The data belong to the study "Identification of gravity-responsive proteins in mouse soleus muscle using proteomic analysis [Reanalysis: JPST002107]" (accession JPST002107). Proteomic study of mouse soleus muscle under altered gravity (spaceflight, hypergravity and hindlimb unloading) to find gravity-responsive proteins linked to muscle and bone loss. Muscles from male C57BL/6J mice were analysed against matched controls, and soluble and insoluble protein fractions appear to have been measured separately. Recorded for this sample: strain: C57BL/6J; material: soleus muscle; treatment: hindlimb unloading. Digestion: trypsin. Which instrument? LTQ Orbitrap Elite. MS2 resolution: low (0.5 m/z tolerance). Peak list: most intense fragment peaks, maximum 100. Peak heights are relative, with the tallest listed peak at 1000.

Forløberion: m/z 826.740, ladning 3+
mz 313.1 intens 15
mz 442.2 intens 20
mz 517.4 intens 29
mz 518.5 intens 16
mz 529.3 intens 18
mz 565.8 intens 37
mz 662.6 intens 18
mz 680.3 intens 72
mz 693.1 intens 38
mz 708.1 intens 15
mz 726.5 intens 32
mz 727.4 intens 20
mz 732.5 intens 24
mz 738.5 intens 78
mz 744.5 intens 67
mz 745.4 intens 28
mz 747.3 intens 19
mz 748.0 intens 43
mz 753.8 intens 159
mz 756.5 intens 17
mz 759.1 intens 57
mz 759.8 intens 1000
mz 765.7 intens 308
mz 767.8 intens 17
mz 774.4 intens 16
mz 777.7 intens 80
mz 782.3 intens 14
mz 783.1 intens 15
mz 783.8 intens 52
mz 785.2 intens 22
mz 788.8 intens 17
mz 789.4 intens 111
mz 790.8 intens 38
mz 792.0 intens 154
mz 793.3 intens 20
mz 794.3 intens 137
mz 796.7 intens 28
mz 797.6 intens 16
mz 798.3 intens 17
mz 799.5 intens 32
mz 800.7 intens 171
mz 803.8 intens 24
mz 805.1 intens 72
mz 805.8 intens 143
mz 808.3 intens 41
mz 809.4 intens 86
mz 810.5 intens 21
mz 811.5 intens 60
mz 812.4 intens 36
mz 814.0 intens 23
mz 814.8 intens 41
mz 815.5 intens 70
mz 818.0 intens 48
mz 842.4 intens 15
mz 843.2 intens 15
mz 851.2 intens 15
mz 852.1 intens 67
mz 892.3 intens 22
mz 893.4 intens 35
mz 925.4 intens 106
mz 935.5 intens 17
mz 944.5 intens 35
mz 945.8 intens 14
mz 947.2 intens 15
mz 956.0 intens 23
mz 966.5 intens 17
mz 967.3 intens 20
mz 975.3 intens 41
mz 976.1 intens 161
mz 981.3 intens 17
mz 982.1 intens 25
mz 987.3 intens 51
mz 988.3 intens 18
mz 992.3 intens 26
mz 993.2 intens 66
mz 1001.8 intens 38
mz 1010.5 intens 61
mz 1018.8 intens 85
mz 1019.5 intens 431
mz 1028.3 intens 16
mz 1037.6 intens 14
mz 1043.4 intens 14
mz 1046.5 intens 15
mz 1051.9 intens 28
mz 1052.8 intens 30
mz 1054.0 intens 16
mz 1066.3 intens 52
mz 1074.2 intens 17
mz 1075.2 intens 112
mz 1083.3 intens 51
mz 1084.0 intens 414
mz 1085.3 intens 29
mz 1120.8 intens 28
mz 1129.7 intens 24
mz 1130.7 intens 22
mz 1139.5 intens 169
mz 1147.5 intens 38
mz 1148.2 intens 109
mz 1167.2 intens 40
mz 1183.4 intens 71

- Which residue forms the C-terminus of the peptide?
  Lysine, written K.

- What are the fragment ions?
  517.4 → y4
1129.7 → y9
744.5 → y12^2
925.4 → y15^2
1018.8 → y17^2
1084.0 → y18^2
1147.5 → y19^2
765.7 → y19^3
789.4 → y20^3
442.2 → b4
892.3 → b8
794.3 → y13^2 or b14-H2O^2

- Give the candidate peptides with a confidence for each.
  LAQESTM(ox)DVENDKQQLDEKLK (99%)

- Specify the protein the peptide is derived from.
  Myosin-1 (Myh1, Q5SX40), residues 1068 to 1088.